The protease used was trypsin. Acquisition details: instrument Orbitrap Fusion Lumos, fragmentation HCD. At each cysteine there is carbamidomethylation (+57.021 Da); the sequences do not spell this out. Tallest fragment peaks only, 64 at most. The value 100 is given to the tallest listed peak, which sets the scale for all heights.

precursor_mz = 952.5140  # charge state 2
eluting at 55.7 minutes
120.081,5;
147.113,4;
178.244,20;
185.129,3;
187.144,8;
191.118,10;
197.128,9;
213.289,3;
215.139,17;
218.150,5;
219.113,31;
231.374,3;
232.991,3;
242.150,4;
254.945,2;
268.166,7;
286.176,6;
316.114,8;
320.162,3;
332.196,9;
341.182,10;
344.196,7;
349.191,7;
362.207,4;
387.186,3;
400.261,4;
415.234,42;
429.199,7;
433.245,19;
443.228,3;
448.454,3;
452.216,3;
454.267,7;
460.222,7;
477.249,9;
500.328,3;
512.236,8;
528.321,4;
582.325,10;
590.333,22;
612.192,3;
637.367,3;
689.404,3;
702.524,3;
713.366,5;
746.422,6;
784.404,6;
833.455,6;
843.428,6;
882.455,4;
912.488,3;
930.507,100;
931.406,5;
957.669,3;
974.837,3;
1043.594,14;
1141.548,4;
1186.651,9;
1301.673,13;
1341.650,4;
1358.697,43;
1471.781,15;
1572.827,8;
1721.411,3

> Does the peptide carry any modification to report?
Yes. To report: methylation on E8.

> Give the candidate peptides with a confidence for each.
FAITIGDE[+14.0157]LPSGVLQMAK (strong, 90%)

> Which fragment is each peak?
147.113 is y1, 218.150 is y2, 349.191 is y3, 477.249 is y4, 590.333 is y5, 689.404 is y6, 746.422 is y7, 833.455 is y8, 930.507 is y9, 1043.594 is y10, 1186.651 is y11, 1301.673 is y12, 1358.697 is y13, 1471.781 is y14, 1572.827 is y15, 219.113 is b2, 332.196 is b3, 433.245 is b4, 460.222 is y4-NH3, 912.488 is y9-H2O, 415.234 is b4-H2O, 528.321 is b5-H2O, 843.428 is b8-H2O, 191.118 is a2, 185.129 is int. AI, 187.144 is int. IT-CO, 197.128 is int. IT-H2O, 215.139 is int. IT, 242.150 is int. LQ, 268.166 is int. AIT-H2O, 286.176 is int. AIT, 316.114 is int. GDE[+14.0157], 341.182 is int. PSGV, 387.186 is int. TIGD, 429.199 is int. IGDE[+14.0157], 454.267 is int. PSGVL, 582.325 is int. PSGVLQ, 120.081 is imm(F)

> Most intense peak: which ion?
m/z 930.507: y9, the last 9 residues (PSGVLQMAK), charge 1+.